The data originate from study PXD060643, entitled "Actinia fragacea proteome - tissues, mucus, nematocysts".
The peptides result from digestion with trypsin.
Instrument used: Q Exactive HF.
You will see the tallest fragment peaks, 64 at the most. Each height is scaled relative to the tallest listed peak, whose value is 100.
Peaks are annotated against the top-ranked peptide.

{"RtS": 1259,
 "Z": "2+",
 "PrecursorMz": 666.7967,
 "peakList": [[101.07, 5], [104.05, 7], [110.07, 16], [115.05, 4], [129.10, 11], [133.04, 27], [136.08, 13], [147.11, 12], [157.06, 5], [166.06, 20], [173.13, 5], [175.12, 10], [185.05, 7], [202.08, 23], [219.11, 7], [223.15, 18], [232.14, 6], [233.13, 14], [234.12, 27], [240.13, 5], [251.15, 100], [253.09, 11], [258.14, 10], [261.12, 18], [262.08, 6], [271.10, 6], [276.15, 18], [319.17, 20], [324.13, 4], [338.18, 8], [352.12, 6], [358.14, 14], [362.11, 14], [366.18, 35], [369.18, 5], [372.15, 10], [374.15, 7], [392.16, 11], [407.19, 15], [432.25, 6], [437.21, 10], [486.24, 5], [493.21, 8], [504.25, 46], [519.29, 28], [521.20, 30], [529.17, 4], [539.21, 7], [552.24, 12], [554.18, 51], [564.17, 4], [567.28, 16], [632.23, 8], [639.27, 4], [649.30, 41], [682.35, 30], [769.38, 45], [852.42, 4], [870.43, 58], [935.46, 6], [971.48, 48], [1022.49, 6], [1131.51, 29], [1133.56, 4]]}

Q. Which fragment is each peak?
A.
* 133.04 = Imm-C(cam)
* 136.08 = Imm-Y
* 175.12 = y1
* 185.05 = b2-17
* 202.08 = b2
* 232.14 = y2
* 240.13 = internal ISG-18
* 258.14 = internal ISG
* 319.17 = y3
* 362.11 = b3
* 432.25 = y4
* 486.24 = y9(2+)
* 519.29 = y5
* 682.35 = y6
* 769.38 = y7
* 852.42 = y8-18
* 870.43 = y8
* 971.48 = y9
* 1131.51 = y10

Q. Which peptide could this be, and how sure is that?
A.
- SNC(cam)TTSYSISGR | 99%

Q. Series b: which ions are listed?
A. b2 and b3.

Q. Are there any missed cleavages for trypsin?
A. None present.

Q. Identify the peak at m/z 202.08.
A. The m/z 202.08 peak is b2, meaning the first 2 residues (SN), charge 1+.